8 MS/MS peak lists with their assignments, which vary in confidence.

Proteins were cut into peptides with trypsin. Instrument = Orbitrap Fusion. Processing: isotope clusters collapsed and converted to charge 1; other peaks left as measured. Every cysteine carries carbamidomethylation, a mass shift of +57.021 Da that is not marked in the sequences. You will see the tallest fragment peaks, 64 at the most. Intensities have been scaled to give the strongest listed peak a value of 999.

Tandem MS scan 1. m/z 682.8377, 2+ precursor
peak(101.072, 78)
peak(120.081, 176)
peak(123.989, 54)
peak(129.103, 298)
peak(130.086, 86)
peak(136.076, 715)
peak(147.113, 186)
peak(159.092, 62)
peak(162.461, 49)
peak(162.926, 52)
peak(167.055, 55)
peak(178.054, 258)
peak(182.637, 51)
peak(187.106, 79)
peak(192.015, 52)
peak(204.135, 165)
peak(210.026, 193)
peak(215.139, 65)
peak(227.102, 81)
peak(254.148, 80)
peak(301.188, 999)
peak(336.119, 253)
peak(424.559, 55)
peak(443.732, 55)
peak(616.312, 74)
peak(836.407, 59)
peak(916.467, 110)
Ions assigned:
147.113  y1 +K
204.135  y2 +G
301.188  y3 +P
916.467  y8
336.119  b3 +YGD
129.103  y1-H2O
130.086  y1-NH3
187.106  y2-NH3
136.076  immonium Y
159.092  immonium W
Top candidate: YGDLANWMIPGK
Confidence: 85%
Other possibilities: nothing close
Molecular formula: C63H93N15O17S | Calculated monoisotopic mass: 1363.6595 Da | Intensity explained: 66% | Bond coverage: 5 of 11

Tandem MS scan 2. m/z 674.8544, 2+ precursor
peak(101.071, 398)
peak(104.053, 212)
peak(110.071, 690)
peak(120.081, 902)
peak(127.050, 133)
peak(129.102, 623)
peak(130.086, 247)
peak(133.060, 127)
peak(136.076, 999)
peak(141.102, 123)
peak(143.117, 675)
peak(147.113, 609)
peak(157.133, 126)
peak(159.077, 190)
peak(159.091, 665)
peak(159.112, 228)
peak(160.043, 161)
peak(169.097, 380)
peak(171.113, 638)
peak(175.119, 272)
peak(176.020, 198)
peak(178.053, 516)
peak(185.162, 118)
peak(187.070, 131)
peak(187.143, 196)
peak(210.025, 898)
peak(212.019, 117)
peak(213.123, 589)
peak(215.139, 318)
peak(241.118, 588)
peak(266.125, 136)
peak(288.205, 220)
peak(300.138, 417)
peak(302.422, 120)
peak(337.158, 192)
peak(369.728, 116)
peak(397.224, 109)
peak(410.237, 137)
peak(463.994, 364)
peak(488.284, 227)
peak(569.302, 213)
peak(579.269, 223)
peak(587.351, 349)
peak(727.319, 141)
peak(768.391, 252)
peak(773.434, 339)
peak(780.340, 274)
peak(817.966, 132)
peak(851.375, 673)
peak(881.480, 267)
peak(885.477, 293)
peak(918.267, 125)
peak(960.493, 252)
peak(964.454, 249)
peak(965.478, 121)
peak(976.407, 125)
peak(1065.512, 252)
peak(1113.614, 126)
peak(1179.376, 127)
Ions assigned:
175.119  y1 +R
579.269  y4 +PCF
780.340  y6 +SN
851.375  y7 +A
964.454  y8 +L
1065.512  y9 +T
171.113  b2 +GL
143.117  a2
120.081  immonium F
Top candidate: GLLTLASNPCFR
Confidence: 95%
Other possibilities: nothing close
Molecular formula: C59H97N17O17S | Calculated monoisotopic mass: 1347.6969 Da | Intensity explained: 22% | Bond coverage: 7 of 11

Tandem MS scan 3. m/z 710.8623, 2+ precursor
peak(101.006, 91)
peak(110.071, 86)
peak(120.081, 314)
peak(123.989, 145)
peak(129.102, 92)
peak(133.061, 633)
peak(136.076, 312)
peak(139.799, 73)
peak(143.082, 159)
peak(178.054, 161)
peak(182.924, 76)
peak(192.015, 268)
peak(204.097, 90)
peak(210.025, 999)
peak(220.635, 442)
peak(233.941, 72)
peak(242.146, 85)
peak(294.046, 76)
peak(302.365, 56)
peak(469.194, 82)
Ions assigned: none made
Top candidate: no peptide assigned

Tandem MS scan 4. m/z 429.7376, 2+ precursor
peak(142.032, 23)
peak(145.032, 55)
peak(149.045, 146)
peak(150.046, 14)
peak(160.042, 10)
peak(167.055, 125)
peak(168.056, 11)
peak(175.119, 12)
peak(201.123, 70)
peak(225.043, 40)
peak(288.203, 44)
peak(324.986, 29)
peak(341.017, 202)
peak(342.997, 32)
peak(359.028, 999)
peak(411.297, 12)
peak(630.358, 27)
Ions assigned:
175.119  y1 +R
288.203  y2 +I
630.358  y5 +NLD
201.123  a2
Top candidate: DLNLDIR
Confidence: 65%
Other possibilities: nothing close

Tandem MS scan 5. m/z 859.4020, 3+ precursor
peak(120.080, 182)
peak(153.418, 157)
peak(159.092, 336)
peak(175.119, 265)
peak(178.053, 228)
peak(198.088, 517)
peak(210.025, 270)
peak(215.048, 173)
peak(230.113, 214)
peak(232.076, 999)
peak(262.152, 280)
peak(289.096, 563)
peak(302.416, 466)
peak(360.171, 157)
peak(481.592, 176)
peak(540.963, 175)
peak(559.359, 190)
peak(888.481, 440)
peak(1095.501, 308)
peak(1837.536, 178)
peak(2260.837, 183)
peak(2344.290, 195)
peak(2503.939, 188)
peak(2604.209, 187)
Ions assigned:
175.119  y1 +R
262.152  y2 +S
559.359  y5 +ALL
888.481  y8 +DDV
232.076  b2 +AC
289.096  b3 +G
Top candidate: ACGVDAEDYHTDQLIDDVALLSR
Confidence: 90%
Other possibilities: nothing close
Molecular formula: C108H170N30O41S | Calculated monoisotopic mass: 2575.1860 Da | Intensity explained: 39% | Bond coverage: 6 of 22

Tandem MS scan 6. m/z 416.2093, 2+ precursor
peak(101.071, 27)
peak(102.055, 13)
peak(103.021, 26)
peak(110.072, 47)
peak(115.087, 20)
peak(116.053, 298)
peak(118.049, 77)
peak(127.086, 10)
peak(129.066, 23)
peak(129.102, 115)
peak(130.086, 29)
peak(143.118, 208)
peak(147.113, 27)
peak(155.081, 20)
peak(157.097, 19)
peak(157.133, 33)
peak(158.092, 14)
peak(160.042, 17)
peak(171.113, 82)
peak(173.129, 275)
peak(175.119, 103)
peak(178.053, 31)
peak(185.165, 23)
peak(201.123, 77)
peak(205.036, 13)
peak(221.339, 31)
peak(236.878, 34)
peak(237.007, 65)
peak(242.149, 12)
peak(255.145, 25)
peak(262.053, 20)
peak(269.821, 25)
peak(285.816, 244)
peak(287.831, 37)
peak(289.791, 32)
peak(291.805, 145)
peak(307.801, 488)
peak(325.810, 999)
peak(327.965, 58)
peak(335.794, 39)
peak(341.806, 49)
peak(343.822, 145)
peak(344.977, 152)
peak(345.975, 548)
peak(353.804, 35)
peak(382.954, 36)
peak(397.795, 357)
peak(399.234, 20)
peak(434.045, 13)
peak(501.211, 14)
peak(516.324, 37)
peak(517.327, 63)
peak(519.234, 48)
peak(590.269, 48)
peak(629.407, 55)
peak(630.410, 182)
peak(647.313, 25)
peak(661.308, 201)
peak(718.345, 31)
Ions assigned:
175.119  y1 +R
519.234  y4 +SCP
590.269  y5 +A
661.308  y6 +A
171.113  b2 +AV
242.149  b3 +A
158.092  y1-NH3
255.145  y2-NH3
143.118  a2
Top candidate: AVAASCPR
Confidence: 50%
Other possibilities: nothing close

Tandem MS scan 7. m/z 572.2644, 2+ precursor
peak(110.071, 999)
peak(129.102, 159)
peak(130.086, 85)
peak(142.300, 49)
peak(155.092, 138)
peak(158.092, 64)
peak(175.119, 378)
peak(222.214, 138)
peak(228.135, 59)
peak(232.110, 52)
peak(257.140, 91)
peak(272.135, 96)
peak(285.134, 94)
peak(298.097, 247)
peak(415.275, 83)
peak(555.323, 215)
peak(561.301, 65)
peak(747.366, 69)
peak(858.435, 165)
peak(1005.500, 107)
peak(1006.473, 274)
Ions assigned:
175.119  y1 +R
561.301  y5
747.366  y7 +AD
1006.473  y9 +CV
298.097  b2 +HC
158.092  y1-NH3
272.135  y2-H2O
110.071  immonium H
Top candidate: HCVADASLDR
Confidence: 90%
Other possibilities: nothing close
Molecular formula: C45H74N16O17S | Calculated monoisotopic mass: 1142.5139 Da | Intensity explained: 60% | Bond coverage: 5 of 9

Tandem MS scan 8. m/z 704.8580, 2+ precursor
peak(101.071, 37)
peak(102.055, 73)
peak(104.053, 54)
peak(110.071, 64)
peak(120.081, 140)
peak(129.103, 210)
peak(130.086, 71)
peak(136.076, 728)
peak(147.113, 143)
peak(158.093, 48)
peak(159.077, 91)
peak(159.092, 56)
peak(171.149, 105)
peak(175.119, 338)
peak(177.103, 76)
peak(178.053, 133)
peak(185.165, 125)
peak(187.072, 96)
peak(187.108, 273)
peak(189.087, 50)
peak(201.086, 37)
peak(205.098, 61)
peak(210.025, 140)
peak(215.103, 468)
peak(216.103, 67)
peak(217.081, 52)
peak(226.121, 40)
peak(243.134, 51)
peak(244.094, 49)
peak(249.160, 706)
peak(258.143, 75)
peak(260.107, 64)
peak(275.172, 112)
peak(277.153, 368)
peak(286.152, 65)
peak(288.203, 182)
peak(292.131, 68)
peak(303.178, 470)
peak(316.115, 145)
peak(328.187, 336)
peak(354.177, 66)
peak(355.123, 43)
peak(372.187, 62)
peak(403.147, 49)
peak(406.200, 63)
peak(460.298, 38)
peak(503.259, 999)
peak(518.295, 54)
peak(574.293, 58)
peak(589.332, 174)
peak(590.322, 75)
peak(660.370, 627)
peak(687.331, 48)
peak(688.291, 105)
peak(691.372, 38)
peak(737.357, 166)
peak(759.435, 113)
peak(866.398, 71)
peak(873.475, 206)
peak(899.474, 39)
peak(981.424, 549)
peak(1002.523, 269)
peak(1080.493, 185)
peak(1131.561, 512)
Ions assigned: none made
Top candidate: not identified